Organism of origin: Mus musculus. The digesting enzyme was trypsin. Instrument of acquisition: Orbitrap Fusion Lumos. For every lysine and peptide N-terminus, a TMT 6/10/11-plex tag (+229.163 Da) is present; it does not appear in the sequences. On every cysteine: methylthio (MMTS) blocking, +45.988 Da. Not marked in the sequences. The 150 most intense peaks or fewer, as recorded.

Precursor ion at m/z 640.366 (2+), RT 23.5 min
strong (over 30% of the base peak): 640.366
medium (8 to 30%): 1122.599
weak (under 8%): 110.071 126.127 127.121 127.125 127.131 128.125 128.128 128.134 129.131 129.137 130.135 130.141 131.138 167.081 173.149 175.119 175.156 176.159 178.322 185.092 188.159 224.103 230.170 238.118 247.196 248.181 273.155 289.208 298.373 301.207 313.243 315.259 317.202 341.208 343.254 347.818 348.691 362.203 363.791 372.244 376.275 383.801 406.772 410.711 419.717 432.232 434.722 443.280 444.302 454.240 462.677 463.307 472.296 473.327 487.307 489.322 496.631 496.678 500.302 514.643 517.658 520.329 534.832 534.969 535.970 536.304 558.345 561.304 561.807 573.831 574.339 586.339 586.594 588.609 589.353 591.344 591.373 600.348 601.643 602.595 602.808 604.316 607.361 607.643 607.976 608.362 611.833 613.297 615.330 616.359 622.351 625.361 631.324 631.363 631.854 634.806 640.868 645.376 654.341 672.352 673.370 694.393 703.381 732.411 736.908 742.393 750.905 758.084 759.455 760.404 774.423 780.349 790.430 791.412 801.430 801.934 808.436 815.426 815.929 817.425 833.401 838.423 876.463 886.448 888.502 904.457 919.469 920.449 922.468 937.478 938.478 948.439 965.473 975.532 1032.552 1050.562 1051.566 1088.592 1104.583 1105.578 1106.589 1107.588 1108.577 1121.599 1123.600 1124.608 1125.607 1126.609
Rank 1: LENSSGSK
Match confidence: 99%
Close rivals: -
Modified residues: only the fixed ones
Calculated monoisotopic mass: 1278.7185 Da
Share of listed intensity explained: 75%
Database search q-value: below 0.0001
Taxon: Mus musculus
Fragment annotation: y1 (376.275), y2 (463.307), y3 (520.329), y4 (607.361), y5 (694.393), y6 (808.436), y7 (937.478), b1 (343.254), b2 (472.296), b3 (586.339), b4 (673.370), b5 (760.404), b6 (817.425), b7 (904.457), y4-18 (589.353), y6-18 (790.430), y6-17 (791.412), y7-18 (919.469), y7-17 (920.449), b5-18 (742.393), b7-18 (886.448), a1 (315.259), a2 (444.302), a3 (558.345), a4 (645.376), a5 (732.411), a7 (876.463), precursor-18^2 (631.363), precursor-17^2 (631.854), precursor^2 (640.366), tag ion (230.170), reporter (126.127), reporter (127.121), reporter (127.125), reporter (127.131), reporter (128.125), reporter (128.128), reporter (128.134), reporter (129.131), reporter (129.137), reporter (130.135), reporter (130.141), reporter (131.138), y4 isotope (608.362), precursor^2 isotope (640.868), y7 isotope (938.478)